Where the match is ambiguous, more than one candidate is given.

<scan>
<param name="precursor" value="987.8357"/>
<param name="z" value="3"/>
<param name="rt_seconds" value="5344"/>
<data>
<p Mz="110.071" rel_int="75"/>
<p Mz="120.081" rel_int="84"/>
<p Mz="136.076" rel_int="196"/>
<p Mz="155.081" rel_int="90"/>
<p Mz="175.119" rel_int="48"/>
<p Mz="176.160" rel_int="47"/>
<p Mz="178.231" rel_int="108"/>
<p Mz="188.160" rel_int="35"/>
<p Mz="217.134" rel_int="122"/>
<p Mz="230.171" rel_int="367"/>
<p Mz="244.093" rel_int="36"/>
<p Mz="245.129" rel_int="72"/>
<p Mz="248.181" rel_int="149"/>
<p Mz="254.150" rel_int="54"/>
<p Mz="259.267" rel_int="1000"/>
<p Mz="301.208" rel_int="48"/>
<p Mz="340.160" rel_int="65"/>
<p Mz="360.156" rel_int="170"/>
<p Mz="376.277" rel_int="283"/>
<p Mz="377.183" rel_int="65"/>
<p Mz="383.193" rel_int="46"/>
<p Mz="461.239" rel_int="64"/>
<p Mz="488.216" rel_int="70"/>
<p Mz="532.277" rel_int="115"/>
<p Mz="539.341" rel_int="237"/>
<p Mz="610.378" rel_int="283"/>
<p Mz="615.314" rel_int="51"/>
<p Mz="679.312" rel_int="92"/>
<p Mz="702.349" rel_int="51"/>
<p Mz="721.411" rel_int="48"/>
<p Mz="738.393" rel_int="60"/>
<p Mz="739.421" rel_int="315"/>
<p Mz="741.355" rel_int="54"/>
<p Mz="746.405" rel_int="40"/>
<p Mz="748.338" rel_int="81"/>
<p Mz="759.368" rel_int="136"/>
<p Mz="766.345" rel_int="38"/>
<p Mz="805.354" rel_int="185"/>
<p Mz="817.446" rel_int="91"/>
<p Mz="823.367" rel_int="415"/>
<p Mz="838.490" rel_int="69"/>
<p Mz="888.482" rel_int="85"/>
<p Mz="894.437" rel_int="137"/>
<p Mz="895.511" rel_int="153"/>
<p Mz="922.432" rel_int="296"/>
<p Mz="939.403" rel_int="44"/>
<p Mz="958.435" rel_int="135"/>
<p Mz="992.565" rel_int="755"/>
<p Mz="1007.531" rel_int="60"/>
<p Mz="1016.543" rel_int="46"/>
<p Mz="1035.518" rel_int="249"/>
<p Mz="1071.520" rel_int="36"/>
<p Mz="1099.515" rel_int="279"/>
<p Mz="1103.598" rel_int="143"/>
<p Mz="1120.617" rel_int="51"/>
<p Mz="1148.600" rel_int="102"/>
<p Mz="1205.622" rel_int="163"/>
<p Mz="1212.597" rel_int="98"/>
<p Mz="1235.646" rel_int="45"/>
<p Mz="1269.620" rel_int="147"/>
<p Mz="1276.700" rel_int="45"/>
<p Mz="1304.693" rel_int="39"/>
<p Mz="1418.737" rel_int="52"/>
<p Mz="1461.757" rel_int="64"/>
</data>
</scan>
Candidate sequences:
1. [+229.1629]-AC[+57.0215]AM[+15.9949]SGYLLGVNPFDQPGVEAYK[+229.1629] [0.99]
Modified residues: a TMT 6/10/11-plex tag on the N-terminus, carbamidomethylation on C2, oxidation on M4 and a TMT 6/10/11-plex tag on K23
Elemental formula: C127[13C]8H207N29[15N]2O39S2
Mass error: +1.2 ppm
Explained intensity: 73%
Cleavages seen: 18 of 22
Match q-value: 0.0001
Source protein: Glucose-6-phosphate isomerase (pgi, P80860)
Species: Bacillus subtilis
Observed mass: 2960.485 Da
Peak identities:
| m/z | ion |
|---|---|
| 120.081 | F immonium |
| 136.076 | Y immonium |
| 155.081 | PG internal |
| 217.134 | PF-CO internal |
| 230.171 | cleaved tag |
| 244.093 | DQ internal |
| 245.129 | PF internal |
| 254.150 | PGV internal |
| 301.208 | b1 |
| 360.156 | PFD internal |
| 376.277 | y1 |
| 383.193 | PGVE internal |
| 461.239 | b2 |
| 488.216 | PFDQ internal |
| 532.277 | b3 |
| 539.341 | y2 |
| 610.378 | y3 |
| 615.314 | b4-CH4SO |
| 679.312 | b4 |
| 702.349 | b5-CH4SO |
| 721.411 | y4-H2O |
| 739.421 | y4 |
| 748.338 | b5-H2O |
| 759.368 | b6-CH4SO |
| 766.345 | b5 |
| 805.354 | b6-H2O |
| 823.367 | b6 |
| 838.490 | y5 |
| 895.511 | y6 |
| 922.432 | b7-CH4SO |
| 992.565 | y7 |
| 1035.518 | b8-CH4SO |
| 1071.520 | a8 |
| 1099.515 | b8 |
| 1103.598 | y8-NH3 |
| 1120.617 | y8 |
| 1148.600 | b9-CH4SO |
| 1205.622 | b10-CH4SO |
| 1212.597 | b9 |
| 1235.646 | y9 |
| 1269.620 | b10 |
| 1304.693 | b11-CH4SO |
| 1418.737 | b12-CH4SO |
| 1461.757 | y11-H2O |

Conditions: Species of origin: Bacillus subtilis PY79. The sample: strain: PY79; material: mature spores; extract: high pH reversed-phase peptide fraction; fraction: 5. Proteins were cut into peptides with trypsin. Tandem mass spectra were obtained on Orbitrap Fusion.